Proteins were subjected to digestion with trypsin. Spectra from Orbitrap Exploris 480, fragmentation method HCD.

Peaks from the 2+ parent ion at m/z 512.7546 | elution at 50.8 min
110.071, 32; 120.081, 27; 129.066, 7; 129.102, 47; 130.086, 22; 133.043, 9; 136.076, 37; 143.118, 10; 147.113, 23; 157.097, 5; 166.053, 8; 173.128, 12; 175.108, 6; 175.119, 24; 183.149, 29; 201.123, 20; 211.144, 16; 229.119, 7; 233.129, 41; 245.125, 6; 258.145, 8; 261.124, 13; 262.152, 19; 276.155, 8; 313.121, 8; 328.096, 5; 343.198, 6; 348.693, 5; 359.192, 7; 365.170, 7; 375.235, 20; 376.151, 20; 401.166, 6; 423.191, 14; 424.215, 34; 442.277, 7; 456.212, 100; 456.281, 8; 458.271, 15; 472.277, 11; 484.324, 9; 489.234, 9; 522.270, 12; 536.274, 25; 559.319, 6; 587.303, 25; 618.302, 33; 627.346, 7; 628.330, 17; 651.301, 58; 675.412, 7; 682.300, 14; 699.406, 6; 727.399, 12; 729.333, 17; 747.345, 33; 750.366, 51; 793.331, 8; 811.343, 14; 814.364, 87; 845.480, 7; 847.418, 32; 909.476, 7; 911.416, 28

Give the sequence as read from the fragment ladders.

Precursor record: m/z 512.7546 | charge 2+ | neutral mass 1023.495 Da.

y ions, from the C-terminus, starting at water plus a proton (19.018):
y1 147.113: +128.095 = K
y2 276.155: +129.042 = E
y3 423.191: +147.036 = M(+15.99)
y4 536.274: +113.083 = L/I
y5 651.301: +115.027 = D
y6 814.364: +163.063 = Y
y7 911.416: +97.052 = P
From the final y ion to the whole peptide (MH+): 113.09 = L/I

b ions: N-terminus first, starting mass one proton (1.007):
b2 211.144: +210.137 = a gap (could be L/I + P, in either order)
b4 489.234: +278.090 = a gap (could be D + Y, or F + M, or M + M(+15.99), in either order)

It matches LPYDLM[+15.9949]EK, which is 1023.495 Da by calculation. The ladders do not distinguish L from I.

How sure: firm
Peak annotations: 147.11 -> y1+, 276.16 -> y2+, 423.19 -> y3+, 536.27 -> y4+, 651.30 -> y5+, 814.36 -> y6+, 911.42 -> y7+, 456.21 -> y7++, 211.14 -> b2+, 489.23 -> b4+, 129.10 -> y1-H2O+, 130.09 -> y1-NH3+, 258.15 -> y2-H2O+, 359.19 -> y3-CH4SO+, 472.28 -> y4-CH4SO+, 587.30 -> y5-CH4SO+, 750.37 -> y6-CH4SO+, 847.42 -> y7-CH4SO+, 424.22 -> y7-CH4SO++, 183.15 -> a2+, 376.15 -> internal PYD, 136.08 -> imm. Y